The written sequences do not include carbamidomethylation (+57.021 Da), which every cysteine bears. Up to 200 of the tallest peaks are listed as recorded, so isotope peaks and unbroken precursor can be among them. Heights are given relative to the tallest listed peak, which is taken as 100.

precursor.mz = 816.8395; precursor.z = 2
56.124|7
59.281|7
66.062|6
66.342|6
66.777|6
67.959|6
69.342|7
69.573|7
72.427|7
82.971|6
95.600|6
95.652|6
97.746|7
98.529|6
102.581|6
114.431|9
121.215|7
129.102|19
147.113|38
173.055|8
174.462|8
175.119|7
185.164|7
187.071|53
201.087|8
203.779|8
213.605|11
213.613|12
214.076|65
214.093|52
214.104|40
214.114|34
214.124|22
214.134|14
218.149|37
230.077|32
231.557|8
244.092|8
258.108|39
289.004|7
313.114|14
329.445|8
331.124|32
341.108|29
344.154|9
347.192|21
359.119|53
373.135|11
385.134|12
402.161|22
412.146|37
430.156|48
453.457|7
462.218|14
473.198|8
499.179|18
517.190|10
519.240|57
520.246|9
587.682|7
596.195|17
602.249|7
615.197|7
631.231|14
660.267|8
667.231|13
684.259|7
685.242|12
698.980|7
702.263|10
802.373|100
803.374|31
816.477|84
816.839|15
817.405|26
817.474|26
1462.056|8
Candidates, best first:
#1 GDGEASNAEPWGDEAK (0.99)
Theoretical neutral mass: 1631.6700 Da
Mass error: -3.4 ppm
Bond coverage: 13 of 15
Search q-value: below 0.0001
Source protein: Staphylococcal nuclease domain-containing protein 1 (CNAG_03742, J9VFU9)
Peak annotations: y7 (802.373); y5 (519.240); b4 (359.119); int GE (187.071); b5 (430.156); int GEA (258.108); y1 (147.113); b5-H2O (412.146); y2 (218.149); b3 (230.077); a4 (331.124); y7 M+1 (803.374); b4-H2O (341.108); a5 (402.161); y3 (347.192); y1-H2O (129.102); b6-H2O (499.179); prec++ (816.839); y4 (462.218); b7 (631.231); b8-NH3 (685.242); int DGEA (373.135); b8 (702.263); b6 (517.190); int ASNA (344.154); y5 M+1 (520.246); int EA (201.087); b2 (173.055); b8-H2O (684.259)

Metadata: Sample organism: Cryptococcus neoformans VNI. The sample was digested using trypsin. Acquisition instrument: Q Exactive HF.